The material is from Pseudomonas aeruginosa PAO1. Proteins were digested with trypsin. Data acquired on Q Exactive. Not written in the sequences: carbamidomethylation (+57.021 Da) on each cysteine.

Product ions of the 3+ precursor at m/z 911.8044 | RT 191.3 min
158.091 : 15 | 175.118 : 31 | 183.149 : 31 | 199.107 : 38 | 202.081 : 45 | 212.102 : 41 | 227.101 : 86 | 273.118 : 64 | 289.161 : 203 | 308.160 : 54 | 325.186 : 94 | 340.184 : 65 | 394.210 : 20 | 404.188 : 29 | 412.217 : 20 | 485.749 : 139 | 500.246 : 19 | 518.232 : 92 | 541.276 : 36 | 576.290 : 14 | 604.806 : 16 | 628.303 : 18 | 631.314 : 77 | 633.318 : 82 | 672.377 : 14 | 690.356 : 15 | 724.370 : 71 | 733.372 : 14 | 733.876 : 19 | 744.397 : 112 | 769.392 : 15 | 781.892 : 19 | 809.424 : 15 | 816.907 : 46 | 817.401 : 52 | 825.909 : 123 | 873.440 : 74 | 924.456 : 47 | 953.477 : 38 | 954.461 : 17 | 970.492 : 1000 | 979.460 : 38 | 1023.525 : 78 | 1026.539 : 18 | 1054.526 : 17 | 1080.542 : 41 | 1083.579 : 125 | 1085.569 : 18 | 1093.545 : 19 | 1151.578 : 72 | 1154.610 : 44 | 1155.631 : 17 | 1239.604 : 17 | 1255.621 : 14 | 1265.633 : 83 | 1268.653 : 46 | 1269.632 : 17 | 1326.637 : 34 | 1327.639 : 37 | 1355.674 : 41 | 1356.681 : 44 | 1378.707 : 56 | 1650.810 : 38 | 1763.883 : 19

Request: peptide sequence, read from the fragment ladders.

Precursor (3+) at m/z 911.8044: neutral mass 2732.391 Da.

Start at 19.018 (water plus a proton) and follow the y series from the C-terminus:
y1 175.118: +156.100 = R
y 289.161: +114.043 = maybe N, or G + G
y 404.188: +115.027 = D
y 518.232: +114.044 = N
y 631.314: +113.082 = L/I
y 744.397: +113.083 = L/I
y 873.440: +129.043 = E
y 970.492: +97.052 = P
y 1083.579: +113.087 = L/I
y 1154.610: +71.031 = A
y 1268.653: +114.043 = N
y 1355.674: +87.021 = S
MH+ exceeds the last y ion by 1377.72, corresponding to a stretch of undetermined residues

From the N-terminus, the b series, with one proton (1.007) as its origin:
b2 212.102: +211.095 = tentatively N + P, order unknown
b3 325.186: +113.084 = L/I
b4 412.217: +87.031 = S
b6 672.377: +260.160 = tentatively F + L/I, order unknown
b7 809.424: +137.047 = H
b8 924.456: +115.032 = D
b9 1023.525: +99.069 = V
b10 1080.542: +57.017 = G
b11 1151.578: +71.036 = A
b 1265.633: +114.055 = maybe N, or G + G
b 1378.707: +113.074 = L/I
b 1650.810: +272.103 = a stretch of undetermined residues
b 1763.883: +113.073 = L/I

These steps get as far as [211.095]LS[260.160]HDVGA[114.055]LSNALPELLND[114.043]R, leaving the gaps open. L is written for L/I.

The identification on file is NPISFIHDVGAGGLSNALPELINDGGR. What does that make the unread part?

Gap 211.095 -> NP (211.096)
Gap 260.160 -> FI (260.152)
Gap 114.055 -> GG (114.043)
Gap 114.043 -> GG (114.043)
The whole peptide comes to 2732.388 Da, against 2732.391 measured.

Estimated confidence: 99%
Fragment annotation:
| m/z | ion |
|---|---|
| 158.091 | y1-NH3 |
| 175.118 | y1 |
| 199.107 | PE-CO internal |
| 202.081 | SN internal |
| 212.102 | b2 |
| 227.101 | PE internal |
| 273.118 | SNA internal |
| 289.161 | y3 |
| 308.160 | b3-NH3 |
| 325.186 | b3 |
| 340.184 | LPE internal |
| 394.210 | b4-H2O |
| 404.188 | y4 |
| 412.217 | b4 |
| 485.749 | y9²⁺ |
| 518.232 | y5 |
| 541.276 | b5-H2O |
| 576.290 | b11²⁺ |
| 604.806 | b12²⁺ |
| 631.314 | y6 |
| 633.318 | b13²⁺ |
| 672.377 | b6 |
| 724.370 | b15-H2O²⁺ |
| 733.372 | b15²⁺ |
| 733.876 | b15²⁺+i |
| 744.397 | y7 |
| 809.424 | b7 |
| 816.907 | b17-H2O²⁺ |
| 817.401 | b17-NH3²⁺ |
| 825.909 | b17²⁺ |
| 873.440 | y8 |
| 924.456 | b8 |
| 953.477 | y9-NH3 |
| 954.461 | y20-NH3²⁺ |
| 970.492 | y9 |
| 1023.525 | b9 |
| 1080.542 | b10 |
| 1083.579 | y10 |
| 1151.578 | b11 |
| 1154.610 | y11 |
| 1265.633 | b13 |
| 1268.653 | y12 |
| 1355.674 | y13 |
| 1356.681 | y13+i |
| 1378.707 | b14 |
| 1650.810 | b17 |
| 1763.883 | b18 |